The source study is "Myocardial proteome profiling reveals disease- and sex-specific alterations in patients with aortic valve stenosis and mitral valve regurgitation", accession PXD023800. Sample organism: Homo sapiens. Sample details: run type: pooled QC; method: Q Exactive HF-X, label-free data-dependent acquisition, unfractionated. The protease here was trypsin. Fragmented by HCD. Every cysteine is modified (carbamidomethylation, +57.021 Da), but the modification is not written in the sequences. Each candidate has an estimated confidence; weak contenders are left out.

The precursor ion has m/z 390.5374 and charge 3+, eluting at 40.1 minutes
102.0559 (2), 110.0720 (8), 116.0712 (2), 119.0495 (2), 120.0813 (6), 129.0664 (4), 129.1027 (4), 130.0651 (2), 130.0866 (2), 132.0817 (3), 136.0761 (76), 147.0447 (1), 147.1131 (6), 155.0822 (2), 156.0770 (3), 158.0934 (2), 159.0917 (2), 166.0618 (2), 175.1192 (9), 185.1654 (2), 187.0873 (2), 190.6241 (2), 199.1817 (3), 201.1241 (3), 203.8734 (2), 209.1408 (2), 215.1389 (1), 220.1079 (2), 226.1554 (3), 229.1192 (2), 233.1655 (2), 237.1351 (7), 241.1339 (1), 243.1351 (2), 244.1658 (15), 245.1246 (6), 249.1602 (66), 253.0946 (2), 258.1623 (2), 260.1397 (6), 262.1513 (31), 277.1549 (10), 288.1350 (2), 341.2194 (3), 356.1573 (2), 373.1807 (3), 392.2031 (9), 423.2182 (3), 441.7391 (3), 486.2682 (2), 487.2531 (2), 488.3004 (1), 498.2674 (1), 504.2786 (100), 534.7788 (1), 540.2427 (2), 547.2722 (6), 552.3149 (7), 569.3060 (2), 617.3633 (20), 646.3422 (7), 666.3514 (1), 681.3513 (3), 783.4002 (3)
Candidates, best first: {"TWVHVSSEPK": "90%"}
Mods: none
Elemental formula: C53H80N14O16
Calculated mass: 1168.5877 Da
Mass error: +2.3 ppm
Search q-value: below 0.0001
Protein match: Titin (TTN, Q8WZ42)
Residues: 17190-17199
Assignments: y1 147.11, y2 244.17, y5 547.27, y6 646.34, y7 783.40, y7(2+) 392.20, y8(2+) 441.74, y9(2+) 534.78, b2 288.14, y1-H2O 129.10, y1-NH3 130.09, y2-H2O 226.16, a2 260.14, imm. E 102.06, imm. H 110.07, imm. W 159.09